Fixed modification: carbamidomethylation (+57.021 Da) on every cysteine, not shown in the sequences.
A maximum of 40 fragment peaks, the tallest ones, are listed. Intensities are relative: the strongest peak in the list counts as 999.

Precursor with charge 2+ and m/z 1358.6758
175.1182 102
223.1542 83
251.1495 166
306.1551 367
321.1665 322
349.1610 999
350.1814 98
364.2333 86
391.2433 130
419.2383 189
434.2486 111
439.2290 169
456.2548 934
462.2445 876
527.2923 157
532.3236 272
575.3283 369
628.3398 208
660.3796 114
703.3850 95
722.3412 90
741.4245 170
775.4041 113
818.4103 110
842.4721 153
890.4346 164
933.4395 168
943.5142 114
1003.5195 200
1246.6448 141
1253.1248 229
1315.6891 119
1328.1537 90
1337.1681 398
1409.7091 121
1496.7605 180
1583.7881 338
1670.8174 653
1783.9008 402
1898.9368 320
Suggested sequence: (carb)-PAHLLQDDISSSYTTTTTITAPPSR
Estimated confidence: 99%
Elemental formula: C116H186N32O43; Calculated mass: 2715.3352 Da; Precursor mass error: +0.7 ppm; Matched intensity: 74%; Measured neutral mass: 2715.337 Da; Order not shown by the fragments: P1-A2, S12-T16, P22-S24
Explained peaks: y1 at 175.1182, int HL-CO at 223.1542, int HL at 251.1495, a3 at 321.1665, b3 at 349.1610, int HLL at 364.2333, a4 at 434.2486, y4-NH3 at 439.2290, y4 at 456.2548, b4 at 462.2445, y5 at 527.2923, b5 at 575.3283, y6 at 628.3398, b6 at 703.3850, y7 at 741.4245, b7 at 818.4103, y8 at 842.4721, b8 at 933.4395, y9 at 943.5142, y23 2+ at 1253.1248, y14 at 1496.7605, y15 at 1583.7881, y16 at 1670.8174, y17 at 1783.9008, y18 at 1898.9368

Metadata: Material from Homo sapiens was analysed. Sample conditions: clinical group: histologically normal; time: fetal; material: testis; extract: basic reversed-phase peptide fractionation; method: basic reversed-phase fractionation, LTQ Orbitrap Elite; fraction: 10. The peptides come from proteins digested with trypsin. Fragmentation: HCD.